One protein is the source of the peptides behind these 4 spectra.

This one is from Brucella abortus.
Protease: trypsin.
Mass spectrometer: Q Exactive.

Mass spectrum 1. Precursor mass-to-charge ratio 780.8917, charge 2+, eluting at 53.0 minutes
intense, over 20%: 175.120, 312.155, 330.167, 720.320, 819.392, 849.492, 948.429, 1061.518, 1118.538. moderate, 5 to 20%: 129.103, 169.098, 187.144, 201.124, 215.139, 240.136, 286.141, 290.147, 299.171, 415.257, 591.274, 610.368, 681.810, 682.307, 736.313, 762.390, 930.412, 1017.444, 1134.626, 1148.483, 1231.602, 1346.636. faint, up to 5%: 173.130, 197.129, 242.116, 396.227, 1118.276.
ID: LTDIGLEVESVDDR
Chance of being right: 0.99
Matched peaks:
m/z 1118.538: y10
m/z 948.429: y8
m/z 330.167: b3
m/z 819.392: y7
m/z 312.155: b3-H2O
m/z 1061.518: y9
m/z 175.120: y1
m/z 720.320: y6
m/z 1346.636: y12
m/z 290.147: y2
m/z 591.274: y5
m/z 1231.602: y11
m/z 286.141: DIG internal
m/z 215.139: b2
m/z 187.144: a2
m/z 930.412: y8-H2O
m/z 197.129: b2-H2O

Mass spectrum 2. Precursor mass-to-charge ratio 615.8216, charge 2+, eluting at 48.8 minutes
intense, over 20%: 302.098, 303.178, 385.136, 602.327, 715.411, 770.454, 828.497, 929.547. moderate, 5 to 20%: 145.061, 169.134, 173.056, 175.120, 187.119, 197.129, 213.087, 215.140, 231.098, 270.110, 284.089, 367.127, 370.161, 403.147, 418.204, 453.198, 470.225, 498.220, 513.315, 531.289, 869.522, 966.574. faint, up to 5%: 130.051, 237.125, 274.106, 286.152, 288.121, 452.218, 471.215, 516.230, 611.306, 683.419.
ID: DGETILALDQR
Chance of being right: 0.99
Matched peaks:
m/z 715.411: y6
m/z 303.178: y2
m/z 602.327: y5
m/z 385.136: b4-H2O
m/z 929.547: y8
m/z 828.497: y7
m/z 302.098: b3
m/z 531.289: y4
m/z 403.147: b4
m/z 173.056: b2
m/z 498.220: b5-H2O
m/z 418.204: y3
m/z 213.087: ET-H2O internal
m/z 175.120: y1
m/z 197.129: TI-H2O internal
m/z 231.098: ET internal
m/z 284.089: b3-H2O
m/z 270.110: GET-H2O internal
m/z 145.061: a2
m/z 215.140: TI internal
m/z 286.152: y2-NH3
m/z 288.121: GET internal
m/z 516.230: b5
m/z 274.106: a3
m/z 611.306: b6-H2O
Looks chimeric with: YTPVSGIPQLR (2+, m/z 615.85): y4 513.315, y6 683.419, y7 770.454, y8 869.522, y9 966.574

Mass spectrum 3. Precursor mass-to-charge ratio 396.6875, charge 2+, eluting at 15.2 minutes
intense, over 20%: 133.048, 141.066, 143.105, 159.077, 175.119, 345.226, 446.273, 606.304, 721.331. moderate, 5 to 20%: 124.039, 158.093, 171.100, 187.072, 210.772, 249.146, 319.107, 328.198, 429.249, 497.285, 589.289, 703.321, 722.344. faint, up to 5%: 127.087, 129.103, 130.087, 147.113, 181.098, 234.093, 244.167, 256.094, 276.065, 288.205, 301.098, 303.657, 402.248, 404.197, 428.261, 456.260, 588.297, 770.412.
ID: ADC[Carbamidomethyl]TGIR
Chance of being right: 0.99
Matched peaks:
m/z 606.304: y5
m/z 446.273: y4
m/z 345.226: y3
m/z 721.331: y6
m/z 175.119: y1
m/z 159.077: a2
m/z 187.072: b2
m/z 328.198: y3-NH3
m/z 158.093: y1-NH3
m/z 319.107: a3
m/z 429.249: y4-NH3
m/z 703.321: y6-H2O
m/z 588.297: y5-H2O
m/z 288.205: y2
m/z 303.657: y5++
m/z 276.065: DC[Carbamidomethyl] internal
m/z 428.261: y4-H2O

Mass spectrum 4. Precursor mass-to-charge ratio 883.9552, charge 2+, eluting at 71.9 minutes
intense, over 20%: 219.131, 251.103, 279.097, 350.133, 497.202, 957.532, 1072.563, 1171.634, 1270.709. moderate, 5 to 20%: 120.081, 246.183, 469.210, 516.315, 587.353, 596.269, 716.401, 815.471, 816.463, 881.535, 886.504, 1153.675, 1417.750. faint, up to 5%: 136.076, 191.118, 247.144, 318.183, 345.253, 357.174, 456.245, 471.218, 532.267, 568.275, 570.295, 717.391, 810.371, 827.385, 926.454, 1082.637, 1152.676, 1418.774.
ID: DYAFVVDAAVEAGNVVK
Chance of being right: 0.99
Matched peaks:
m/z 350.133: b3
m/z 279.097: b2
m/z 1171.634: y12
m/z 1072.563: y11
m/z 251.103: a2
m/z 497.202: b4
m/z 1270.709: y13
m/z 957.532: y10
m/z 716.401: y7
m/z 815.471: y8
m/z 886.504: y9
m/z 587.353: y6
m/z 516.315: y5
m/z 596.269: b5
m/z 120.081: immonium F
m/z 469.210: a4
m/z 1417.750: y14
m/z 246.183: y2
m/z 247.144: FV internal
m/z 568.275: a5
m/z 345.253: y3
m/z 136.076: immonium Y
m/z 318.183: AFV internal
m/z 810.371: b7

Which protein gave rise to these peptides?
Phenylalanine--tRNA ligase beta subunit (pheT, Q57AD9).

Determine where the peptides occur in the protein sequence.
LTDIGLEVESVDDR (25-38), ADCTGIR (167-173), DGETILALDQR (285-295), DYAFVVDAAVEAGNVVK (718-734).

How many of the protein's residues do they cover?
49/804 residues (6%).